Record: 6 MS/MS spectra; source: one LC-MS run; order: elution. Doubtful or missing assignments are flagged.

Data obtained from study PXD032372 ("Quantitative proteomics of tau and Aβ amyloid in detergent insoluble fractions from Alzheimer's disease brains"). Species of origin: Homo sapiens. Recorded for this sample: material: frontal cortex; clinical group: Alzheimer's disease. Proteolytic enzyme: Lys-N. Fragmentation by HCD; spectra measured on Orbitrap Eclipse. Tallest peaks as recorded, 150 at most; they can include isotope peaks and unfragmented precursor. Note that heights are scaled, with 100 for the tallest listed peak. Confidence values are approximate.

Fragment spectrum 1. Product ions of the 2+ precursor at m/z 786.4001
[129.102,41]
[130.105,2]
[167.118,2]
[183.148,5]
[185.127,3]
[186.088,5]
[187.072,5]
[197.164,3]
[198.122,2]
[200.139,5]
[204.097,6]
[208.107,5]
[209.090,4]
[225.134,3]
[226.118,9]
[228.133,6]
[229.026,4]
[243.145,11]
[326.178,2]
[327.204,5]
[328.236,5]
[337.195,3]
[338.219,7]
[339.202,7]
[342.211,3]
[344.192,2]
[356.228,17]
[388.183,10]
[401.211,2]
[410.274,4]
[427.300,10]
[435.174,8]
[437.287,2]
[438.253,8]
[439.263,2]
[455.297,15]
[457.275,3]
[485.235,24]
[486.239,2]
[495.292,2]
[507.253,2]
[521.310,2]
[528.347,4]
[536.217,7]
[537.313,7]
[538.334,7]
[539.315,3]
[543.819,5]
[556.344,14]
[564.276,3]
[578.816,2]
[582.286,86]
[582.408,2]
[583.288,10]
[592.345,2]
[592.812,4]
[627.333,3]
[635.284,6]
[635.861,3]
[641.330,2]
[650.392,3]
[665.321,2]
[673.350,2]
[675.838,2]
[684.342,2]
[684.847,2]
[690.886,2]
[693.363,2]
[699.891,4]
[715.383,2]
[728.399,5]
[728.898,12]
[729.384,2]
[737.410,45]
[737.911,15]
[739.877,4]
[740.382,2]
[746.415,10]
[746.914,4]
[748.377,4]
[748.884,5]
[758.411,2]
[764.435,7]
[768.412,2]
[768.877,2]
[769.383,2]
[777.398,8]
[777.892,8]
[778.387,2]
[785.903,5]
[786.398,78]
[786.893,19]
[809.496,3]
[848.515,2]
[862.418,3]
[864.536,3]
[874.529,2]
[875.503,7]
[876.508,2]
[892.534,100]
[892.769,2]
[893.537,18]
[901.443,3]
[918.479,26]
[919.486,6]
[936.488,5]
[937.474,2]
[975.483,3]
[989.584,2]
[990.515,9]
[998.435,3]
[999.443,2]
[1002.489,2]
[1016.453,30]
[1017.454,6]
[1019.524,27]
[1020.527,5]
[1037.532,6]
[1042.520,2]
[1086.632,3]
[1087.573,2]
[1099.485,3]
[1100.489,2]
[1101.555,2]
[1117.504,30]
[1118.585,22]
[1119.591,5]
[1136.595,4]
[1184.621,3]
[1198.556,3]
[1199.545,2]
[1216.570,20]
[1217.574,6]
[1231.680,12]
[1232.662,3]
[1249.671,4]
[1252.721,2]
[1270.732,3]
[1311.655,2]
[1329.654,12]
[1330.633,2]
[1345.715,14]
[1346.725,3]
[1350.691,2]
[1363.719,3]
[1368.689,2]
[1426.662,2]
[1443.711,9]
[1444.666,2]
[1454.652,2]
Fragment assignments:
y2 +QG 204.097
y4 +PS 388.183
y5 +P 485.235
y6 +P 582.286
y9 +PRT(+79.97) 1016.453
y10 +T 1117.504
y11 +V 1216.570
y12 +I 1329.654
y13 +N 1443.711
b2 +KN 243.145
b3 +I 356.228
b4 +V 455.297
b5 +T 556.344
b7 +PR 809.496
b8 +T(+79.97) 990.515
b9 +P 1087.573
b10 +P 1184.621
b10^2 592.812
b12 +PS 1368.689
b12^2 684.847
b13^2 +Q 748.884
y2-H2O 186.088
y2-NH3 187.072
y6-H2O 564.276
y9-H3PO4 918.479
y9-H2O 998.435
y10-H3PO4 1019.524
y10-H2O 1099.485
y11-H3PO4 1118.585
y11-H2O 1198.556
y11-NH3 1199.545
y12-H3PO4 1231.680
y12-H2O 1311.655
y13-H3PO4 1345.715
y13-NH3 1426.662
b2-H2O 225.134
b2-NH3 226.118
b3-H2O 338.219
b3-NH3 339.202
b4-H2O 437.287
b5-H2O 538.334
b5-NH3 539.315
b8-H3PO4 892.534
b9-H3PO4 989.584
b9-H3PO4^2 495.292
b10-H3PO4 1086.632
b10-H3PO4^2 543.819
b11-H3PO4^2 592.345
b12-H3PO4 1270.732
b12-H2O 1350.691
b12-H3PO4^2 635.861
b13-H3PO4^2 699.891
b13-H2O^2 739.877
a3 328.236
a4 427.300
a5 528.347
p-H3PO4^2 737.410
p-H2O^2 777.398
p^2 786.398
int. NI-CO 200.139
int. NI 228.133
int. NIV 327.204
int. PRT(+79.97) 435.174
int. PPPSQ 507.253
y5 iso1 486.239
y6 iso1 583.288
p-H3PO4^2 iso1 737.911
b13-H2O^2 iso1 740.382
p^2 iso1 786.893
b8-H3PO4 iso1 893.537
y9-H3PO4 iso1 919.486
y9-H2O iso1 999.443
y9 iso1 1017.454
y10-H3PO4 iso1 1020.527
y10-H2O iso1 1100.489
y11-H3PO4 iso1 1119.591
y11 iso1 1217.574
y13-H3PO4 iso1 1346.725
Interpretation: KNIVTPRT(+79.97)PPPSQG
Assignment confidence: 99%
Theoretical neutral mass: 1570.7869 Da; Cleavages seen: 11 of 13; Source protein: Myelin basic protein (MBP, P02686); Position in protein: 225-238

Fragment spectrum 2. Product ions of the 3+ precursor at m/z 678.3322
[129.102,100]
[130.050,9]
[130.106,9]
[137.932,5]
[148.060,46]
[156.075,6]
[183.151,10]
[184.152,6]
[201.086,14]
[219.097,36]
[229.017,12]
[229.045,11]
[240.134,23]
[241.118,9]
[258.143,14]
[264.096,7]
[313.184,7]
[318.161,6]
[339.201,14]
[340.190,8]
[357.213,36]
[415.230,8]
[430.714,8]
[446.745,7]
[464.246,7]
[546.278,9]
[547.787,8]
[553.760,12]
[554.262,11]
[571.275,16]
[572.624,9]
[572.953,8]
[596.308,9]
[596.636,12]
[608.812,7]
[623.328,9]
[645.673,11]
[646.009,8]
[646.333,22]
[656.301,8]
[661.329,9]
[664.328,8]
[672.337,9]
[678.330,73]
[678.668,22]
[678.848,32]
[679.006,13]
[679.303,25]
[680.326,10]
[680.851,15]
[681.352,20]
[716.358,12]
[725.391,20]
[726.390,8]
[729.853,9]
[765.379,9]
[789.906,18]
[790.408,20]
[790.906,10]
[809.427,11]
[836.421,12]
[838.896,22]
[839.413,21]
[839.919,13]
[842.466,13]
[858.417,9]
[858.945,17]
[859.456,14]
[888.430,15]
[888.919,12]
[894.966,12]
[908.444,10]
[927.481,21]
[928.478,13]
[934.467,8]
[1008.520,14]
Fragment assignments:
y1 +E 148.060
y2 +A 219.097
y3 +V 318.161
y6 +KAE 646.333
y8 +PV 842.466
y10^2 +PS(+79.97) 553.760
y15^2 838.896
y16^2 +V 888.430
b2 +KE 258.143
b3 +V 357.213
b8 927.481
b8^2 464.246
b15^2 858.417
y1-H2O 130.050
y2-H2O 201.086
y10-H3PO4 1008.520
y15-H3PO4^2 789.906
b2-H2O 240.134
b2-NH3 241.118
b3-H2O 339.201
b3-NH3 340.190
b15-H3PO4^2 809.427
b16-H3PO4^2 858.945
b17-H2O^2 934.467
p-H3PO4^3 645.673
p-H2O^3 672.337
p^3 678.330
int. PSKEE 571.275
y10^2 iso1 554.262
p-H3PO4^3 iso1 646.009
p^3 iso1 678.668
p^3 iso2 679.006
y15-H3PO4^2 iso1 790.408
y15-H3PO4^2 iso2 790.906
b8 iso1 928.478
Interpretation: KEVPSKEEPS(+79.97)PVKAEVAE
Assignment confidence: 90%
Theoretical neutral mass: 2031.9766 Da; Cleavages seen: 8 of 17; Source protein: Microtubule-associated protein 1B (MAP1B, P46821); Position in protein: 605-622

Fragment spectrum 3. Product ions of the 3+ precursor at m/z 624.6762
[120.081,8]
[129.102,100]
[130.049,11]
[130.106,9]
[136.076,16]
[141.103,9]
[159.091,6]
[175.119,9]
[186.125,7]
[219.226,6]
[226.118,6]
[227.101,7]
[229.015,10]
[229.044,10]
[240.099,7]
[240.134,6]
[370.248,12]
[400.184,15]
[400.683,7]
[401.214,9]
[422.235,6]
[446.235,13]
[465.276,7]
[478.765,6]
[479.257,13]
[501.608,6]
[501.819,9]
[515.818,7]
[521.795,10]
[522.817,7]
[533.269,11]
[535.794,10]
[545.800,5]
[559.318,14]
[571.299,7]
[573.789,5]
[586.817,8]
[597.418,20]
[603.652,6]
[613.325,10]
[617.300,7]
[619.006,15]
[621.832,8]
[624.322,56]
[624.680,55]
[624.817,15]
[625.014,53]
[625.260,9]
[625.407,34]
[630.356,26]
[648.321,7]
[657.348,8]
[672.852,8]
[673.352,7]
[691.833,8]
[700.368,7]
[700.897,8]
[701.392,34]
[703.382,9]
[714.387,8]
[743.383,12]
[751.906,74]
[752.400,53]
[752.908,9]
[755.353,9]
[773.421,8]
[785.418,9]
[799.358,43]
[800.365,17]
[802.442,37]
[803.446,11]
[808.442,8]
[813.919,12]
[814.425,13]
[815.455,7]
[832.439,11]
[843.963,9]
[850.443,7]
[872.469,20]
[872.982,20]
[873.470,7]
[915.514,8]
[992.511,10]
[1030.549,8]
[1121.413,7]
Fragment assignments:
y1 +R 175.119
y4 +AAE 446.235
y5 +L 559.318
y6 +A 630.356
y7 +A 701.392
y8 +T 802.442
y9 +I 915.514
y10 +D 1030.549
y13^2 +GK(+57.02)K 700.897
y16^2 +DID 872.469
b6 714.387
b8^2 +KD 479.257
b9^2 +I 535.794
b11^2 +TA 621.832
b12^2 +A 657.348
y6-NH3 613.325
y8-NH3 785.418
b2-H2O 226.118
b2-NH3 227.101
p-NH3^3 619.006
p^3 624.680
p^3 iso1 625.014
y8 iso1 803.446
Interpretation: KDIDGK(+57.02)KDITAALAAER
Assignment confidence: 50%
Also possible: KDIDGKK(+57.02)DITAALAAER, 20%; other, 30%
The fragments leave the site open.

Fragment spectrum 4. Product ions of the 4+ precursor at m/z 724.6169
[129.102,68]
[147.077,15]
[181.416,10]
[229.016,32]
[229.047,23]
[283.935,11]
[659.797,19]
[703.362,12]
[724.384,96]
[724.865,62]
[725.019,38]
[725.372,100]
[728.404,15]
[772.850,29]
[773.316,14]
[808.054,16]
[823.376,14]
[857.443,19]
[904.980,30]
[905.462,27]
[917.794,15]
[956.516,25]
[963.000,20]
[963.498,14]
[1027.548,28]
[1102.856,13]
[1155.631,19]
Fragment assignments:
y1 +Q 147.077
y7 728.404
y8 +E 857.443
y9 +V 956.516
y10 +A 1027.548
y11 +K 1155.631
y18^2 904.980
b13^2 659.797
b15^2 +PE 772.850
Interpretation: KQDSKEANAN(+0.98)GSSPEPVKAVEARSPGLQ
Assignment confidence: 80%
Also possible: KQDSKEAN(+0.98)ANGSSPEPVKAVEARSPGLQ, 5%; other, 15%
Source protein: MAP7 domain-containing protein 1 (MAP7D1, Q3KQU3); Position in protein: 730-757

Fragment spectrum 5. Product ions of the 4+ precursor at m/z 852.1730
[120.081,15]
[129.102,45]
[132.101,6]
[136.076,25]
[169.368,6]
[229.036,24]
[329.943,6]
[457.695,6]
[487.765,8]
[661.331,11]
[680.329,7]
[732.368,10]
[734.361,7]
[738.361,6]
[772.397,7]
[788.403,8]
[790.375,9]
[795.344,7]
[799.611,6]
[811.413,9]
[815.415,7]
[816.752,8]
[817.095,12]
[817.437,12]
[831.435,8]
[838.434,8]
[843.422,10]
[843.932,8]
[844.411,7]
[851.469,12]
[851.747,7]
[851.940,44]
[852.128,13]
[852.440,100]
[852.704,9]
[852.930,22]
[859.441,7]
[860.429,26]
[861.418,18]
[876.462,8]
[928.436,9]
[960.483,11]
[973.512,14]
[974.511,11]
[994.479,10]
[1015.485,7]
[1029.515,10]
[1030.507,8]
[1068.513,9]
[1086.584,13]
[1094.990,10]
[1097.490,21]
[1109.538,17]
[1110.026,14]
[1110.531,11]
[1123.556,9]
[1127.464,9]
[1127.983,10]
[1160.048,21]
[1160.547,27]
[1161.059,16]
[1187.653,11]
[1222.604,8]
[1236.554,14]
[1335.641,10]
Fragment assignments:
y1 +L 132.101
y20^2 1029.515
b7 661.331
b8 +A 732.368
b9 +Q 860.429
b10 +L 973.512
b11 +L 1086.584
b12 +T 1187.653
b21^2 1109.538
b22^2 +T 1160.048
Imm-Y 136.076
b10 iso1 974.511
b22^2 iso1 1160.547
Interpretation: KAVGSSMAQLLTC(+57.02)AAQGNEHYTGVAARETAQAL as its M+1 isotope
Assignment confidence: 90%
Theoretical neutral mass: 3403.6613 Da; Cleavages seen: 10 of 32; Source protein: Talin-2 (TLN2, Q9Y4G6); Position in protein: 1098-1130

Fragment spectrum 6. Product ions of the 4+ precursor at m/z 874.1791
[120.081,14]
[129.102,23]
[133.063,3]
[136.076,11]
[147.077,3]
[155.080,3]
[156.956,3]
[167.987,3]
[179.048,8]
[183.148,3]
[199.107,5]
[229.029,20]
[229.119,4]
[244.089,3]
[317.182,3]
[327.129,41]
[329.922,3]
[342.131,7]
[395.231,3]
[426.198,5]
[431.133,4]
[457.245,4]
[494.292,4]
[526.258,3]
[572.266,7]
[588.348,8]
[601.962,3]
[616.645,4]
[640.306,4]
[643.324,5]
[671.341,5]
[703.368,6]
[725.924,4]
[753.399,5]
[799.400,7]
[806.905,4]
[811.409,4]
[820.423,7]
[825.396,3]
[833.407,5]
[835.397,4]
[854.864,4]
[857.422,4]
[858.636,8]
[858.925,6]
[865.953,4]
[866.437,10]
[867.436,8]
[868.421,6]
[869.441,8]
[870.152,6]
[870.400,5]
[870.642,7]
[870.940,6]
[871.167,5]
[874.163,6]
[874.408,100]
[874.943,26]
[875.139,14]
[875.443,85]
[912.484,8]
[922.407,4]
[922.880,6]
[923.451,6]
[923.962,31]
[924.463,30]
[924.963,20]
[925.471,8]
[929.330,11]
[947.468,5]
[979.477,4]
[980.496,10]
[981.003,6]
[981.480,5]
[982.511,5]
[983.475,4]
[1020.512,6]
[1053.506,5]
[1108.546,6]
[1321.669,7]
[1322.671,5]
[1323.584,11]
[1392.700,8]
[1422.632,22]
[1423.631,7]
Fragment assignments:
y5 588.348
y6 +N(+0.98) 703.368
y7 +Y 866.437
y9 +EI 1108.546
y12 +GGV 1321.669
y13 +A 1392.700
y14^2 +I 753.399
y17^2 +PED 923.962
y18^2 +L 980.496
b4 457.245
b4^2 229.119
b5 +D 572.266
b6 +V 671.341
b7 +Q 799.400
b8 +I 912.484
y19-NH3^2 1053.506
int. PED 342.131
Imm-Y 136.076
y7 iso1 867.436
y17^2 iso1 924.463
y17^2 iso2 924.963
y17^2 iso3 925.471
y18^2 iso1 981.003
y12 iso1 1322.671
Interpretation: KNDVDVQIDQESYLPEDIAGGVEIYN(+0.98)GDRKI
Assignment confidence: 90%
Theoretical neutral mass: 3492.6896 Da; Cleavages seen: 14 of 30; Source protein: V-type proton ATPase subunit E 1 (ATP6V1E1, P36543); Position in protein: 160-190